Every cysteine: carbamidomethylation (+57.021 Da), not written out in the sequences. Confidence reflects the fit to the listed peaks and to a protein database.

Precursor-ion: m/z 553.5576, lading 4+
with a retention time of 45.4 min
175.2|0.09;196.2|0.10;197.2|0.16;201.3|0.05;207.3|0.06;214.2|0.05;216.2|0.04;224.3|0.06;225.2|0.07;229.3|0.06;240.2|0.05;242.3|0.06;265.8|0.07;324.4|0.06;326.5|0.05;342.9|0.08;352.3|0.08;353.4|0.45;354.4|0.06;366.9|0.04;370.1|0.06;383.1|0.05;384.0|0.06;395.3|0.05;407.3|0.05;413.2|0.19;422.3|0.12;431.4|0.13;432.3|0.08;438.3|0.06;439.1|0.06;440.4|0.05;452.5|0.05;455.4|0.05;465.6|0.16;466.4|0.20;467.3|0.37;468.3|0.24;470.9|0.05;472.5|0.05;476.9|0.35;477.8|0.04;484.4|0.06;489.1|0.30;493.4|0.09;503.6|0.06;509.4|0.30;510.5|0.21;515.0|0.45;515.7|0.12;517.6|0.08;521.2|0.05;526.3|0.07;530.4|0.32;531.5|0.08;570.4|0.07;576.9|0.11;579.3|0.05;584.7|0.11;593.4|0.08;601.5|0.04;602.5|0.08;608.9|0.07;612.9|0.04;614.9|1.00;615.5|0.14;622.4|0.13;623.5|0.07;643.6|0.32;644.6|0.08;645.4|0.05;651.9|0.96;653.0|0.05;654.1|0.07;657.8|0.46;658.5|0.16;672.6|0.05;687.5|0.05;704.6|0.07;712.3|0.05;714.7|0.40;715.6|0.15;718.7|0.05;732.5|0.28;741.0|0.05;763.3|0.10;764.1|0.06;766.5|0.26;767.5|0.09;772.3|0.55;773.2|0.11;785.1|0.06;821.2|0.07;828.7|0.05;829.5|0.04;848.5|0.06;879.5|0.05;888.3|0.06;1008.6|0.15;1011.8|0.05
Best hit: QIQDAIDLEKSQQALVQKR
Confidence: 0.99
Calculated mass: 2210.2019 Da | Precursor error: -0.3 ppm | Explained intensity: 45% | Cleavages seen: 9 of 18 | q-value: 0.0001 | Observed mass: 2210.201 Da | Order not fixed by the main ion series: Q1-I2, D4-A5, L8-A14, Q17-K18
Interpreted peaks: 175.2 -> y1, 431.4 -> y3, 530.4 -> y4, 643.6 -> y5, 476.9 -> y12+++, 772.3 -> y13++, 515.0 -> y13+++, 828.7 -> y14++, 614.9 -> y16+++, 242.3 -> b2, 584.7 -> y10-H2O++, 763.3 -> y13-H2O++, 224.3 -> b2-H2O, 352.3 -> b3-H2O, 467.3 -> b4-H2O, 766.5 -> b7-H2O, 1008.6 -> b9-H2O, 214.2 -> a2, 353.4 -> y9+++ or b3-NH3, 657.8 -> y17+++ or y11++, 714.7 -> y6 or y12++, 531.5 -> y4 M+1, 644.6 -> y5 M+1, 767.5 -> b7-H2O M+1

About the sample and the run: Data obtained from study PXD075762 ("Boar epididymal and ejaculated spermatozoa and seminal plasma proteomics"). The sample was taken from Sus scrofa domesticus. Conditions of this sample: strain: Pietrain; material: epididymal spermatozoa; health: mature fertile; fraction: gel band 14; extract: SDS extraction, SDS-PAGE in-gel tryptic digest. Enzyme used for proteolysis: trypsin. MS instrument: LTQ Orbitrap Velos | fragmentation: CID. Fragment masses are of low resolution, good to about 0.5 m/z.